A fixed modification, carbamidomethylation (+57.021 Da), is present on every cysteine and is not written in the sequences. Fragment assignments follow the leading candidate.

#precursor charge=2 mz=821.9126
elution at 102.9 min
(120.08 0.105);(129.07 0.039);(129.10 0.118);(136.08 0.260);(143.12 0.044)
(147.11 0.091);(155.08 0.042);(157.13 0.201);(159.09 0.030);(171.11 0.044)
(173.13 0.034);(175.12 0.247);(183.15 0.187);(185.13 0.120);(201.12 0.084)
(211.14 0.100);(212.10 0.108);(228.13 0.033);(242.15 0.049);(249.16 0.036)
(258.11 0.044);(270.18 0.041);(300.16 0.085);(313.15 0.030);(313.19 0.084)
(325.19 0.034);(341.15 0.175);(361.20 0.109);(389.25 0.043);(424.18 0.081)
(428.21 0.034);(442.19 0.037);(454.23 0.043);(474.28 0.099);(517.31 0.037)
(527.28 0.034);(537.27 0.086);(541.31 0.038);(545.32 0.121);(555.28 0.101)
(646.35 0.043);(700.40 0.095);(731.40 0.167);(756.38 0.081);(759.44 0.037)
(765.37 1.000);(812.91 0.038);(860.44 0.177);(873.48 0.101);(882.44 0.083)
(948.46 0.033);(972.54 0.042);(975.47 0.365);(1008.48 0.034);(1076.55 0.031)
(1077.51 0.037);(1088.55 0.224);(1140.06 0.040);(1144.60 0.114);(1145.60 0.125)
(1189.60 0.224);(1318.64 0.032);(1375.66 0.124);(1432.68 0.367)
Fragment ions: 155.08 internal-PG | 157.13 internal-AL-CO | 159.09 W immonium | 175.12 y1 | 183.15 a2 | 185.13 internal-AL | 211.14 b2 | 212.10 internal-PGG | 325.19 b4 | 341.15 internal-PGGE | 361.20 y2 | 442.19 internal-PGGET | 454.23 b5 | 474.28 y3 | 527.28 a6 | 537.27 b6-H2O | 545.32 y4 | 555.28 b6 | 731.40 y5 | 765.37 y13^2 | 812.91 precursor-H2O^2 | 860.44 y6 | 975.47 y7 | 1088.55 y8 | 1189.60 y9 | 1318.64 y10 | 1375.66 y11 | 1432.68 y12
Interpretation: LPGGETIDEWALWR [almost certain, 99%]
Modified residues: none
Elemental formula: C76H111N19O22
Protein: Uncharacterized protein YoaF (yoaF, P64493)
Protein positions: 63-76
Taxon: Escherichia coli
Residues whose order the peaks leave open: none

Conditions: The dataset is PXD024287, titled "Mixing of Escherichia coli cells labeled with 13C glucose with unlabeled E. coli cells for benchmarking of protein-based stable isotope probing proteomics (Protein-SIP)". This sample is of Escherichia coli origin. Benchmark for protein-based stable isotope probing (Protein-SIP) algorithms. Escherichia coli was grown to near-complete labeling on M9 glucose in which 1% or 10% of the glucose was single-carbon (13C2) or fully labeled (13C1-6) 13C glucose, in triplicate cultures. Labeled cells were then mixed with unlabeled cells at fixed ratios (50% to 99% unlabeled) to test quantification of partial labeling. The sample: strain: K-12; material: cell pellet; medium: M9 minimal medium with glucose. For digestion, trypsin was used. The fragmentation method was HCD, and the measurements were made on Q Exactive Plus.